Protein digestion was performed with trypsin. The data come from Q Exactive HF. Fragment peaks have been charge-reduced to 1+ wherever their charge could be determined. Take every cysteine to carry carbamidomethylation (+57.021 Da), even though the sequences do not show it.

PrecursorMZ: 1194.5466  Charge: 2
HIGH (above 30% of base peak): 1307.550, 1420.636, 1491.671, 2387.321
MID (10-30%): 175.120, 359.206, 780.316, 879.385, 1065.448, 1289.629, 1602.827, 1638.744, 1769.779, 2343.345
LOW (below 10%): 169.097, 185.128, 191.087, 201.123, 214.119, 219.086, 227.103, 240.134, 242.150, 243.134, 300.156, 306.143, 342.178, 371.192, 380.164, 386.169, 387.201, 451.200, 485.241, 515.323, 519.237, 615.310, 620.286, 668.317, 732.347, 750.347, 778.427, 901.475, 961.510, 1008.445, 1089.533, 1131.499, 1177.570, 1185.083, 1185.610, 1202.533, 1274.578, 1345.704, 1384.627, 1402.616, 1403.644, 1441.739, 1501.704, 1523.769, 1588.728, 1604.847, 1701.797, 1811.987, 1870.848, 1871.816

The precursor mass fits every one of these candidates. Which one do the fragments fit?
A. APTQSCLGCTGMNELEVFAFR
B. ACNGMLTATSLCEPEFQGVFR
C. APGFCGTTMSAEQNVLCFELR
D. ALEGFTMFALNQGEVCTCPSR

Choice D (ALEGFTMFALNQGEVCTCPSR).

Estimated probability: 0.99
Peaks accounted for: 175.120 is y1+; 359.206 is y3+; 519.237 is y4+; 620.286 is y5+; 780.316 is y6+; 879.385 is y7+; 1065.448 is y9+; 1307.550 is y11+; 1420.636 is y12+; 1491.671 is y13+; 1638.744 is y14+; 1769.779 is y15+; 1870.848 is y16+; 185.128 is b2+; 371.192 is b4+; 750.347 is b7+; 342.178 is y3-NH3+; 1402.616 is y12-H2O+; 732.347 is b7-H2O+; 1177.570 is b11-H2O+; 243.134 is int(LE); 300.156 is int(LEG); 380.164 is int(FTM); 451.200 is int(TMFA)